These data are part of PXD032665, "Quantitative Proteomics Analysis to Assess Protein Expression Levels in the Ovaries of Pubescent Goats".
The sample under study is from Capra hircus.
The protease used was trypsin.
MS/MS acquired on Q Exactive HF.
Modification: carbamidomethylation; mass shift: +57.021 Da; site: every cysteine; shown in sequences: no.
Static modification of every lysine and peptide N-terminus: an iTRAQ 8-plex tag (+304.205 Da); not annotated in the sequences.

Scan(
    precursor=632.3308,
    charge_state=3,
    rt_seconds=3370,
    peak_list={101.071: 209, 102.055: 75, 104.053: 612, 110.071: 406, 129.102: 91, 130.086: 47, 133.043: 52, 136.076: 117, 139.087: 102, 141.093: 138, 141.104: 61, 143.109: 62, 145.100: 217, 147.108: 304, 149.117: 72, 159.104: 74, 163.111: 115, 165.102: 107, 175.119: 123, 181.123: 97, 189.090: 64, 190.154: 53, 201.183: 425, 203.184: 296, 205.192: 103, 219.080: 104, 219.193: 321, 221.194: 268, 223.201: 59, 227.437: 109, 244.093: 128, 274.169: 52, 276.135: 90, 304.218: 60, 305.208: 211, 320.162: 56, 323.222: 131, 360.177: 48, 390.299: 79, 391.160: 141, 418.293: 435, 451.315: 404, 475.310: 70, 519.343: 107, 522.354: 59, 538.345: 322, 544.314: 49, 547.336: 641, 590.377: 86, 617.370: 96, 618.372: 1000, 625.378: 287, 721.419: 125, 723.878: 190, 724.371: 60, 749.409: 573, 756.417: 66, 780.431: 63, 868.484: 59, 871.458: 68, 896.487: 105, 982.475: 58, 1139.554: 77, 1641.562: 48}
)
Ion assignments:
ion	m/z
b3	618.372
b2	547.336
immonium M	104.053
b4	749.409
b1	418.293
y1	451.315
y2	538.345
y3	625.378
intact tag	305.208
immonium Q	101.071
internal FQD	391.160
internal QD	244.093
a4	721.419
a2	519.343
b5	896.487
internal MS	219.080
a3	590.377
a1	390.299
b7	1139.554
immonium E	102.055
y4	756.417
a5	868.484
y6-NH3	982.475
First choice: LEAMFQDMSSK, 0.99
PTMs: only the fixed ones
Elemental formula: C68[13C]14H135N19[15N]2O25S2
Error: -4.4 ppm
Share of listed intensity explained: 54%
Backbone bonds with an ion: 9 of 10
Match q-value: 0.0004
Measured neutral mass: 1893.971 Da
Residues whose order the peaks leave open: Q6-D7